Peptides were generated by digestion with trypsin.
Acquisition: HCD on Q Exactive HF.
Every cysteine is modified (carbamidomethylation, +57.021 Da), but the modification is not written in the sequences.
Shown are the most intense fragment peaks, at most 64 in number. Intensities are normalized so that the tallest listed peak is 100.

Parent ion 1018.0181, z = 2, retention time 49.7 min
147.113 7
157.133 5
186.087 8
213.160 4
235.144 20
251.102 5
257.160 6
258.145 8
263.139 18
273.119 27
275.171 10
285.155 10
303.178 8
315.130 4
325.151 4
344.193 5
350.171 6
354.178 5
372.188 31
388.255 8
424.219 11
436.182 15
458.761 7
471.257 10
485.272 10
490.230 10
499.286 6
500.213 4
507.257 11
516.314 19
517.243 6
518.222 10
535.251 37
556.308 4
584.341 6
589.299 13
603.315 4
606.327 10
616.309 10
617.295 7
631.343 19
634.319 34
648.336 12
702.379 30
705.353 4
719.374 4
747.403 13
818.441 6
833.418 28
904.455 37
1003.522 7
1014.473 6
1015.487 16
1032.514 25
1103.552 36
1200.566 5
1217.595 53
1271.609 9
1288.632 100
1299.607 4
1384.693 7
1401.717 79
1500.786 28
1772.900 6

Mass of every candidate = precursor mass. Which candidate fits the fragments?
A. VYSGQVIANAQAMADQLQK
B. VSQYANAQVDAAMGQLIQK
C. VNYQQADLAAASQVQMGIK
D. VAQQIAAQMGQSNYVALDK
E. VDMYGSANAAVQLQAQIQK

VYSGQVIANAQAMADQLQK, listed as A. Matched b and y ions per candidate: 22 for A, 3 for B, 1 for C, 1 for D and 4 for E.

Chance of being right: 99%
Explained peaks:
mz,ion
147.11,y_1 +K
275.17,y_2 +Q
388.26,y_3 +L
516.31,y_4 +Q
631.34,y_5 +D
702.38,y_6 +A
833.42,y_7 +M
904.46,y_8 +A
1032.51,y_9 +Q
1103.55,y_10 +A
1217.60,y_11 +N
1288.63,y_12 +A
1401.72,y_13 +I
1500.79,y_14 +V
1772.90,y_17 +SGQ
263.14,b_2 +VY
350.17,b_3 +S
535.25,b_5 +GQ
634.32,b_6 +V
747.40,b_7 +I
818.44,b_8 +A
1003.52,b_10 +NA
257.16,y_2-H2O
258.15,y_2-NH3
499.29,y_4-NH3
1015.49,y_9-NH3
1200.57,y_11-NH3
1271.61,y_12-NH3
1384.69,y_13-NH3
517.24,b_5-H2O
518.22,b_5-NH3
616.31,b_6-H2O
617.30,b_6-NH3
235.14,a_2
507.26,a_5
606.33,a_6
186.09,internal GQ
213.16,internal VI
251.10,internal YS
273.12,internal SGQ
285.16,internal GQV
315.13,internal ADQ
372.19,internal SGQV
436.18,internal YSGQ